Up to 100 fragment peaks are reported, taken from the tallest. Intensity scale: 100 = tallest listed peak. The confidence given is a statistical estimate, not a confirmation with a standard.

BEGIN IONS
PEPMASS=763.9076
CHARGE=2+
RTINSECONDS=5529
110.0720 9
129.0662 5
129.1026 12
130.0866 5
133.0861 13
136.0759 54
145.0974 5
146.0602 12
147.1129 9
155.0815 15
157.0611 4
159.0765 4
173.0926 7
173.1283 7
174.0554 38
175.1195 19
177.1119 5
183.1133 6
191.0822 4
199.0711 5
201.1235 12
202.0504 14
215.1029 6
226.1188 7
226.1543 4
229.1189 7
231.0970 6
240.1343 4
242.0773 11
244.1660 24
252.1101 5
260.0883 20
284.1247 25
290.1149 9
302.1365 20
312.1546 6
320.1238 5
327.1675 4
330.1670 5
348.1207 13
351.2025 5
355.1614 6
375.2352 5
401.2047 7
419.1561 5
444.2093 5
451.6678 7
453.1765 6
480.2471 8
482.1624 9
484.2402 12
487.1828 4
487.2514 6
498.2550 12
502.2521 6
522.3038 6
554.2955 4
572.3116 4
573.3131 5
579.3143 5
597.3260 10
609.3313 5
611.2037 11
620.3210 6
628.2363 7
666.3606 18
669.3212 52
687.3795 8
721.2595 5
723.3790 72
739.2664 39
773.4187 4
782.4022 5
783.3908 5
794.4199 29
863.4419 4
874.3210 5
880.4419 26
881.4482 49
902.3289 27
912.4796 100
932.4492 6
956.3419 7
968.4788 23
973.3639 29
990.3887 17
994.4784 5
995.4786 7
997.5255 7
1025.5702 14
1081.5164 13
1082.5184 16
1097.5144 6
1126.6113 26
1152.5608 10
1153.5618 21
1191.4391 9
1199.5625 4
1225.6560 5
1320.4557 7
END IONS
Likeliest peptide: ATEVTLPQSIQDPK, probability 99%
Elemental formula: C66H111N17O24; Monoisotopic mass: 1525.7988 Da; Bond coverage: 8 of 13; Measured neutral mass: 1525.801 Da; Order not fixed by the main ion series: A1-T2, P7-I10, Q11-D12
Assignments: y1 147.11, y2 244.17, y4 487.25, y8 912.48, y9 1025.57, y10 1126.61, b2 173.09, b3 302.14, b4 401.20, b5 502.25, y1-H2O 129.10, y1-NH3 130.09, y2-H2O 226.15, b2-H2O 155.08, b3-H2O 284.12, b5-H2O 484.24, b6-H2O 597.33, a2 145.10, int TEV-H2O 312.15, int TEV 330.17, int PQSIQ 554.30, int PQSIQD 669.32
Further peaks fit a co-eluting peptide: DGSLASNPYSGDLTK, charge 2, m/z 762.86; its peaks: b3 260.09, b5 444.21, y7 783.39, y8 880.44, y10 1081.52, y11 1152.56

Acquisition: Source organism: Mus musculus. Peptides were produced with trypsin as the protease. Spectra were acquired by HCD fragmentation; the instrument was Q Exactive Plus.